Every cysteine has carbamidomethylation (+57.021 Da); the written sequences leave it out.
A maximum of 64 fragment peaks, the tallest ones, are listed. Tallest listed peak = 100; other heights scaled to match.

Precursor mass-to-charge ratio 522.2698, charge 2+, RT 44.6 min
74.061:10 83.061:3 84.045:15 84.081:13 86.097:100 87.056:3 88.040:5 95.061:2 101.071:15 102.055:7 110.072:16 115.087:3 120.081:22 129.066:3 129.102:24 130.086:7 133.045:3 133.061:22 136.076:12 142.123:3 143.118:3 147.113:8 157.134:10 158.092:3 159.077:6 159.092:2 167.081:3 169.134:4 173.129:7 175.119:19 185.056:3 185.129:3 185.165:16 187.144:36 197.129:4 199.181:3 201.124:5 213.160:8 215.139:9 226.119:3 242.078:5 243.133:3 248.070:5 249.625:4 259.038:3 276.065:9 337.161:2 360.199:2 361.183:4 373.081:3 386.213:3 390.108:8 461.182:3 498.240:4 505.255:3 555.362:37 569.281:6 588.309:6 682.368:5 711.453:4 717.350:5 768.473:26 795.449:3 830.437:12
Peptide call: DCGGVPALVR, very strong
Calculated mass: 1042.5230 Da
Backbone bonds with an ion: 5 of 9
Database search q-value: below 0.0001
Observed mass: 1042.525 Da
Matched peaks:
imm L/I	86.097
a1	88.040
y1-NH3	158.092
y1	175.119
a2	248.070
b2	276.065
b4	390.108
y5	555.362
y7	711.453
y8	768.473

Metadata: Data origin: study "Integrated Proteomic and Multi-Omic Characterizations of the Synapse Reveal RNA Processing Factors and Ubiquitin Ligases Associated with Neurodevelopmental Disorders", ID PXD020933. Organisms in this study: Homo sapiens and Mus musculus. Sample conditions: strain: hiPSC-derived induced neurons; material: induced neurons; time: 3 weeks; extract: postsynaptic density fraction. The sample was digested using trypsin. The instrument in this experiment was Q Exactive; ions were fragmented by HCD.